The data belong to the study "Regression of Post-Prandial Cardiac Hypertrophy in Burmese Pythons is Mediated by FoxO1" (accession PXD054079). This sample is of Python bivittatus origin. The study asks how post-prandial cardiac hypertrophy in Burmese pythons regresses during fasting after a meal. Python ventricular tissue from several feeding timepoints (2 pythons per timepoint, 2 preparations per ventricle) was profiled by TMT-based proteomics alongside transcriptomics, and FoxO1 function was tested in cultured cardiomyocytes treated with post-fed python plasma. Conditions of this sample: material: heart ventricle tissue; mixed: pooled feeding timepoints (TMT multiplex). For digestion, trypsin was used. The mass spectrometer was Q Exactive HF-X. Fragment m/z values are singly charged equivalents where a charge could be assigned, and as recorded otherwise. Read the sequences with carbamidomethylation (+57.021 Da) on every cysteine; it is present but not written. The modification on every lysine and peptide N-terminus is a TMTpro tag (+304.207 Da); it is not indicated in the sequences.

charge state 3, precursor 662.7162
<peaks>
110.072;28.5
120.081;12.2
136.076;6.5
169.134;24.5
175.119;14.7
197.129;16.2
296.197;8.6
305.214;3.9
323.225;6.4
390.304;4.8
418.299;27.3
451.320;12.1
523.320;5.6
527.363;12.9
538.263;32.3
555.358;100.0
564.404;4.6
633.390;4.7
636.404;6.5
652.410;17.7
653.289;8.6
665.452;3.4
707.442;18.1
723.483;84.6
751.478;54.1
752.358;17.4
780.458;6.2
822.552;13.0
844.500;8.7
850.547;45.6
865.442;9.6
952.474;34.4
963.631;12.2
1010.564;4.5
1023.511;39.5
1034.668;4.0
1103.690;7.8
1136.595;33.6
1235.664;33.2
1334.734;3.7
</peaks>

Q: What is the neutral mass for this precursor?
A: Using (m/z − 1.00728) × 3, the mass is 1985.127 Da.

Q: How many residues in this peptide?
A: 15 amino acid residues.

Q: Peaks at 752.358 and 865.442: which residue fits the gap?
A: Gap of 113.084 observed, consistent with residue mass 113.084 for leucine or isoleucine (L/I).

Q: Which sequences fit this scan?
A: LHPVVLASIVDSFER, very strong

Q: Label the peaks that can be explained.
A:
555.358	b2
723.483	a4
751.478	b4
850.547	b5
1023.511	y9
952.474	y8
1136.595	y10
1235.664	y11
538.263	y4
110.072	immonium H
418.299	b1
169.134	int PV-CO
652.410	b3
752.358	y6
197.129	int PV
175.119	y1
822.552	a5
527.363	a2
120.081	immonium F
963.631	b6
865.442	y7
296.197	int PVV
653.289	y5
1103.690	b8-H2O
390.304	a1
1034.668	b7
305.214	cleaved tag
1334.734	y12

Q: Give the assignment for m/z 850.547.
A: The signal at m/z 850.547 corresponds to b5, namely the first 5 residues (LHPVV), charge 1+.

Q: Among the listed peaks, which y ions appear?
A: y1, y4, y5, y6, y7, y8, y9, y10, y11 and y12.

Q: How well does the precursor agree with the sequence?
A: Theoretical m/z 662.7163; mass error -0.1 ppm.